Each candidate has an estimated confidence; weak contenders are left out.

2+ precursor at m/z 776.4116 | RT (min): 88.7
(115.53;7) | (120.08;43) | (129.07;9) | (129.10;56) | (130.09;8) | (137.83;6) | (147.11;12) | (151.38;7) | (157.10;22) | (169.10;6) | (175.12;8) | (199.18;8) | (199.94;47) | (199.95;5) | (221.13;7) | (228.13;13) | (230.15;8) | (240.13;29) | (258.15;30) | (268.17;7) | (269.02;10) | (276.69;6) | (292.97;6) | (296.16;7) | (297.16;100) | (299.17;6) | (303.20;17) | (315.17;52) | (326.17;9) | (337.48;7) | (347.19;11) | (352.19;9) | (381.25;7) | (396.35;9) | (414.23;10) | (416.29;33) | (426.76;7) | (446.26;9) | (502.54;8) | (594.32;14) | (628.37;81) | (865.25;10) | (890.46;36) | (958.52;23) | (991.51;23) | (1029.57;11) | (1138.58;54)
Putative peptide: [+43.0058]-ITGVFTDFPDIGVK
Confidence: high
Not ruled out: none close
Mods: carbamylation on the N-terminus
Error: +6.8 ppm
Bond coverage: 10 of 13
From protein: glycerophosphodiester phosphodiesterase (glpQ, A0AAE6IW36)
Neutral mass: 1550.809 Da
Ions assigned: F immonium at 120.08, a1+ at 129.10, y1-NH3+ at 130.09, y1+ at 147.11, b1+ at 157.10, a2+ at 230.15, b2-H2O+ at 240.13, b2+ at 258.15, b3-H2O+ at 297.16, y3+ at 303.20, b3+ at 315.17, int. PDI at 326.17, b4+ at 414.23, y4+ at 416.29, y6+ at 628.37, y8+ at 890.46, y9+ at 991.51, y10+ at 1138.58

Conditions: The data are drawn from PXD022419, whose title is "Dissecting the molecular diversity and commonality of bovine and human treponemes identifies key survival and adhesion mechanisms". The protease here was trypsin. Instrument | Q Exactive.